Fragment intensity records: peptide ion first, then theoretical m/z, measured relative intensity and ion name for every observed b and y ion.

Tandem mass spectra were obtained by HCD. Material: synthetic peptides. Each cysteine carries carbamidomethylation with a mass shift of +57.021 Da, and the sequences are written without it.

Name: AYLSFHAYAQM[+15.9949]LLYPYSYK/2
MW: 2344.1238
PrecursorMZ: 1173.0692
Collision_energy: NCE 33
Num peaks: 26
147.113 6 y1
235.108 11 b2
310.176 11 y2
348.192 4 b3
397.208 26 y3
435.224 1 b4
560.271 6 y4
576.777 2 b10++
650.295 12 b11++
657.324 100 y5
706.837 2 b12++
719.351 19 b6
790.388 27 b7
820.388 25 y6
882.427 8 y14++
933.472 8 y7
953.452 11 b8
1024.489 15 b9
1046.556 2 y8
1152.547 10 b10
1299.583 6 b11
1392.687 2 y11
1412.667 6 b12
1525.751 7 b13
1626.787 2 y13
1688.814 5 b14

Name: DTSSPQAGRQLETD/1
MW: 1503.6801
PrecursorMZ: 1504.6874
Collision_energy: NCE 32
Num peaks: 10
687.294 11 b7
818.400 9 y7
889.437 8 y8
900.417 23 b9
1028.476 4 b10
1114.549 18 y10
1270.602 23 b12
1288.613 6 y12
1371.650 17 b13
1389.661 100 y13

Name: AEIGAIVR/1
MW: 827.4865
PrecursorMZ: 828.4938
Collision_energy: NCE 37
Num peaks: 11
175.119 100 y1
201.087 43 b2
274.187 21 y2
314.171 15 b3
371.193 52 b4
387.271 8 y3
442.230 85 b5
458.309 5 y4
515.330 10 y5
555.314 14 b6
628.414 73 y6

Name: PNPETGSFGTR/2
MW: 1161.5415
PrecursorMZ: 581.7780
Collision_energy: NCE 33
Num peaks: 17
175.119 12 y1
212.103 88 b2
276.167 1 y2
309.156 3 b3
333.188 5 y3
438.198 3 b4
476.230 50 y9++
480.257 11 y4
533.252 6 y10++
539.246 4 b5
567.289 7 y5
624.310 19 y6
683.299 2 b7
725.358 39 y7
854.400 14 y8
951.453 100 y9
1065.496 7 y10

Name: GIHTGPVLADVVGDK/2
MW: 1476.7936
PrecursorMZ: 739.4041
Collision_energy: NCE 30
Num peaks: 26
147.113 23 y1
171.113 4 b2
262.140 13 y2
308.172 100 b3
319.161 48 y3
409.219 54 b4
418.230 26 y4
466.241 31 b5
481.259 6 b10++
517.298 26 y5
530.793 2 b11++
535.298 3 y11++
632.325 14 y6
654.351 88 y13++
662.362 9 b7
703.362 19 y7
710.893 3 y14++
775.446 5 b8
816.446 12 y8
961.510 14 b10
1012.567 33 y10
1060.579 10 b11
1069.589 64 y11
1159.647 5 b12
1170.636 50 y12
1331.695 5 b14

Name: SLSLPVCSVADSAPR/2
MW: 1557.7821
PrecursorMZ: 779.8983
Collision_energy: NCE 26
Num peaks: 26
175.119 1 y1
201.123 15 b2
272.172 4 y2
288.155 28 b3
343.209 2 y3
401.239 4 b4
430.241 8 y4
481.722 1 y9++
498.292 1 b5
531.256 1 y10++
545.268 3 y5
579.782 82 y11++
597.361 1 b6
616.305 8 y6
636.324 15 y12++
679.840 1 y13++
715.373 4 y7
736.382 1 y14++
802.405 10 y8
962.436 16 y9
1061.504 7 y10
1129.556 1 b11
1158.557 100 y11
1271.641 3 y12
1287.625 1 b13
1358.673 5 y13